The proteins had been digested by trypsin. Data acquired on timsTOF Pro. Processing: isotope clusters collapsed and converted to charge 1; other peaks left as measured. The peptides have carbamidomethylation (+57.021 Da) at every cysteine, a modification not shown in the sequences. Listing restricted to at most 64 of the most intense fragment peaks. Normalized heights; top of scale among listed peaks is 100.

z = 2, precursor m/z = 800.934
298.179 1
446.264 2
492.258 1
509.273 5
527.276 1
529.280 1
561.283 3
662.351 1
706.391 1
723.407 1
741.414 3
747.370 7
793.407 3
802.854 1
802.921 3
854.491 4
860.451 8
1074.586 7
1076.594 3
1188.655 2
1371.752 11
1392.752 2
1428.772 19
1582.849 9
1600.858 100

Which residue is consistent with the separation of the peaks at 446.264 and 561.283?
The step is 115.019; aspartate (D) has residue mass 115.027 and matches it.

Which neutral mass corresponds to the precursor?
First m/z − 1.00728, then × 2: 1599.853 Da.

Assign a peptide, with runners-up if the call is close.
ATGPSIK(hib)IWDLEGK [90%]

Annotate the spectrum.
298.179 is int(PSI), 446.264 is y(4), 509.273 is b(6)-H2O, 527.276 is b(6), 529.280 is y(8)-NH3²⁺, 561.283 is y(5), 706.391 is y(12)-NH3²⁺, 723.407 is b(7)-H2O, 741.414 is b(7), 747.370 is y(6), 854.491 is b(8), 860.451 is y(7), 1074.586 is y(8), 1371.752 is y(11), 1428.772 is y(12), 1600.858 is p

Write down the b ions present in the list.
b6, b7 and b8.

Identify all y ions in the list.
y4, y5, y6, y7, y8, y11 and y12.